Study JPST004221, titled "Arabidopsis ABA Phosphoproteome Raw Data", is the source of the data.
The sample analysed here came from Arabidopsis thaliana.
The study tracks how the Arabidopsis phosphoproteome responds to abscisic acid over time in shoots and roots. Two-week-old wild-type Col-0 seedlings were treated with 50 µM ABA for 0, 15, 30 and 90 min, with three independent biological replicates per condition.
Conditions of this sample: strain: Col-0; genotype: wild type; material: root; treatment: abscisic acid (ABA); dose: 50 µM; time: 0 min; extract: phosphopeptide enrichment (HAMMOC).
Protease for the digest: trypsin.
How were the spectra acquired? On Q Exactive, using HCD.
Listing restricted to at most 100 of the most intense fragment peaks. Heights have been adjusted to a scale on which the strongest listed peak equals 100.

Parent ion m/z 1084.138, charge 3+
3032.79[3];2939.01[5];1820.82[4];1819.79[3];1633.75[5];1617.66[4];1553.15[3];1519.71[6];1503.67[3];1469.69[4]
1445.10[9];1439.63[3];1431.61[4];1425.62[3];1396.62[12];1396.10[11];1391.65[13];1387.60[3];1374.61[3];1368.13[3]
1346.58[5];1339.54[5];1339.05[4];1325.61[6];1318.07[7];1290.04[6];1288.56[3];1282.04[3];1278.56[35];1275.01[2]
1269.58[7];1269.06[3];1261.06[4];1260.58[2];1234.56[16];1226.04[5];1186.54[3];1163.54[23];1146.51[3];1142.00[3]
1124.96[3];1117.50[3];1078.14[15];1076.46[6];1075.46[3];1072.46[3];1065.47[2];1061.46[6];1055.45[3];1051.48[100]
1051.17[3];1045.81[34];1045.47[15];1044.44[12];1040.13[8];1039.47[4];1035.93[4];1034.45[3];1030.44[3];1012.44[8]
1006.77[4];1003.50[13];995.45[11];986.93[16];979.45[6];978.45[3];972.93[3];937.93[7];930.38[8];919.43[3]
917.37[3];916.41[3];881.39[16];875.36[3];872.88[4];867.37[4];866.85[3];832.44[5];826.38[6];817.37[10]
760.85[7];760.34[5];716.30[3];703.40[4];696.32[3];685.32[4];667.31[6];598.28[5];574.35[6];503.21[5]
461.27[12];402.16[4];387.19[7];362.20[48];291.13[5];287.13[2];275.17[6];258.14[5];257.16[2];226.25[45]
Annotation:
mz,ion
275.17,y2
362.20,y3
461.27,y4
574.35,y5
703.40,y6
832.44,y7
1003.50,y9
1163.54,y10
1278.56,y11
1391.65,y12
696.32,y12++
1519.71,y13
760.34,y13++
1633.75,y14
817.37,y14++
1819.79,y16
1039.47,y18++
1117.50,y19++
1234.56,y21++
1318.07,y22++
1374.61,y23++
402.16,b4
503.21,b5
1431.61,b12
716.30,b12++
1617.66,b14
930.38,b16++
986.93,b17++
1044.44,b18++
1339.05,b23++
1445.10,b25++
257.16,y2-H2O
258.14,y2-NH3
1146.51,y10-NH3
1260.58,y11-H2O
872.88,y15-H2O++
1030.44,y18-H2O++
1226.04,y21-NH3++
1269.06,y22-H3PO4++
1325.61,y23-H3PO4++
598.28,b6-H2O
685.32,b7-H3PO4
919.43,b9-H3PO4
667.31,b12-H3PO4++
881.39,b16-H3PO4++
937.93,b17-H3PO4++
995.45,b18-H3PO4++
1035.93,b18-NH3++
1075.46,b19-H3PO4++
1290.04,b23-H3PO4++
1346.58,b24-H3PO4++
1396.10,b25-H3PO4++
1439.63,b26-H3PO4++
1503.67,b27-H3PO4++
1051.48,parent-H3PO4+++
1078.14,parent-H2O+++
287.13,GQT internal
760.85,y13++ isotope
Proposed peptides:
* SEGQTLS[Phospho]PHREEGENQLDC[Carbamidomethyl]GNEELVSQK | 0.99
Modifications: phosphorylation on S7 and carbamidomethylation on C19
Elemental formula: C127H205N40O56PS
Intensity explained: 68%
Observed mass: 3249.392 Da
Residues the ladder does not order: S1-Q4, P8-H9, G13-E14, G20-N21, Q27-K28